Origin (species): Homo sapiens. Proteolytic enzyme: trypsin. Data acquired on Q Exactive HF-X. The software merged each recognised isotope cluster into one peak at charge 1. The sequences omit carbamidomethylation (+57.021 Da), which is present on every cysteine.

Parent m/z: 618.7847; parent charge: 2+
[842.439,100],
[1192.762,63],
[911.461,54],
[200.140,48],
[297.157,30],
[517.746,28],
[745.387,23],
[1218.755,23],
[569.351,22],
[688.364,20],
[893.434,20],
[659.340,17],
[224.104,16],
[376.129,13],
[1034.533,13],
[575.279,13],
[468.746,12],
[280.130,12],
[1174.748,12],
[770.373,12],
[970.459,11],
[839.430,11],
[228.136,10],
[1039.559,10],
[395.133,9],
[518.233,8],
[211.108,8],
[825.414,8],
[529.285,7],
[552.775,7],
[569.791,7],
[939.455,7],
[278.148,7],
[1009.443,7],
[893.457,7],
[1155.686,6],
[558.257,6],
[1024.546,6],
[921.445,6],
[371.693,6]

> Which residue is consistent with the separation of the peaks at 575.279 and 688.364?
Measured gap 113.085 versus residue mass 113.084: a match to leucine or isoleucine (L/I).

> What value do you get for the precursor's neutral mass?
A neutral mass of 1235.555 Da follows from (m/z − 1.00728) × 2.

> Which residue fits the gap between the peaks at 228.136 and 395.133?
The spacing of 166.997 matches serine (S) with phosphorylation, whose residue mass is 166.998.

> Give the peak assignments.
575.279 y5; 688.364 y6; 745.387 y7; 842.439 y8; 1009.443 y9; 228.136 b2; 395.133 b3; 558.257 y5-17; 825.414 y8-17; 911.461 y9-98; 1024.546 y10-98; 211.108 b2-17; 297.157 b3-98; 200.140 a2; 569.791 precursor-98^2

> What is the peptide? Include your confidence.
NIS[+79.9663]PGLQNGEK
Confidence in the match: almost certain, 99%

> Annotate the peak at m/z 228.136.
It is b2 at m/z 228.136: the first 2 residues (NI), charge 1+.

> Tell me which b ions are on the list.
b2 and b3.